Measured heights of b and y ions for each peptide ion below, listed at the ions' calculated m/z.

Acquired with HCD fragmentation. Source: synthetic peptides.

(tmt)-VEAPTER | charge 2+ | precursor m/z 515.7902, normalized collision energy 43
175.119=100 y1,
304.162=7 y2,
329.239=26 b1,
405.209=1 y3,
458.281=67 b2,
502.262=15 y4,
529.318=83 b3,
573.299=44 y5,
626.371=6 b4,
702.342=16 y6,
727.419=12 b5,
856.461=13 b6

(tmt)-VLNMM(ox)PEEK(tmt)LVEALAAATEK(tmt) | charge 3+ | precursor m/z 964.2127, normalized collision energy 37
329.239=95 b1,
376.276=100 y1,
442.323=46 b2,
505.318=37 y2,
556.366=35 b3,
606.366=56 y3,
677.403=56 y4,
748.440=65 y5,
773.922=19 b9++,
819.477=68 y6,
830.464=19 b10++,
834.442=14 b5,
851.529=21 y12++,
879.999=16 b11++,
916.051=12 y13++,
932.561=49 y7,
944.520=23 b12++,
980.038=12 b13++,
1003.599=39 y8,
1029.098=58 y15++,
1036.580=16 b14++,
1072.099=14 b15++,
1107.618=11 b16++,
1132.641=37 y9,
1193.660=12 b18++,
1231.710=19 y10,
1344.794=9 y11

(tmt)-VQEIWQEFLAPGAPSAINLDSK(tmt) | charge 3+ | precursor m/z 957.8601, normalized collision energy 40
329.239=12 b1,
376.276=67 y1,
457.297=11 b2,
463.308=46 y2,
495.295=9 y7++,
578.335=20 y3,
586.340=52 b3,
587.337=18 y9++,
691.419=17 y4,
699.424=100 b4,
805.462=34 y5,
885.503=47 b5,
918.546=12 y6,
989.583=7 y7,
1013.562=26 b6,
1076.615=7 y8,
1142.604=47 b7,
1143.620=18 y19++,
1173.668=30 y9,
1244.705=8 y10,
1289.673=21 b8,
1398.779=18 y12,
1402.757=7 b9

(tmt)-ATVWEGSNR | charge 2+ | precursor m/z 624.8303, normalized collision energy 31
175.119=35 y1,
301.207=38 b1,
402.255=25 b2,
433.215=86 y4,
501.323=53 b3,
562.258=16 y5,
687.403=43 b4,
748.337=31 y6,
816.445=100 b5,
847.406=19 y7,
873.467=23 b6,
948.453=45 y8,
960.499=25 b7,
1074.542=26 b8

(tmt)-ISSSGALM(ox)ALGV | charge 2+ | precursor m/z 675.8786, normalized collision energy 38
118.086=1 y1,
175.108=6 y2,
288.192=3 y3,
343.254=8 b1,
430.286=6 b2,
517.318=3 b3,
604.350=4 b4,
661.372=22 b5,
732.409=100 b6,
845.493=55 b7,
992.528=8 b8,
1063.566=5 b9

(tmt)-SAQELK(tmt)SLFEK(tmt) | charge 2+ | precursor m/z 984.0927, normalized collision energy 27
317.202=13 b1,
376.276=100 y1,
388.239=13 b2,
505.318=32 y2,
516.298=21 b3,
558.345=11 b6++,
645.341=29 b4,
652.387=36 y3,
658.403=12 b8++,
661.926=20 y7++,
758.425=22 b5,
790.477=17 y9++,
796.458=31 b10++,
825.995=34 y10++,
852.503=47 y5,
1115.682=34 b6,
1202.714=12 b7,
1209.761=21 y6,
1315.799=20 b8,
1591.910=24 b10

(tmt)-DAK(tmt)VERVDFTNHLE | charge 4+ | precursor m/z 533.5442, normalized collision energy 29
148.060=5 y1,
261.145=13 y2,
345.197=3 b1,
386.573=2 b6+++,
387.250=1 b3++,
398.203=1 y3,
436.784=2 b4++,
457.938=25 b8+++,
506.961=1 b9+++,
540.643=4 b10+++,
572.647=4 y12+++,
578.658=100 b11+++,
596.326=1 y13+++,
613.294=1 y5,
624.344=49 b12+++,
760.362=2 y6,
867.483=16 b11++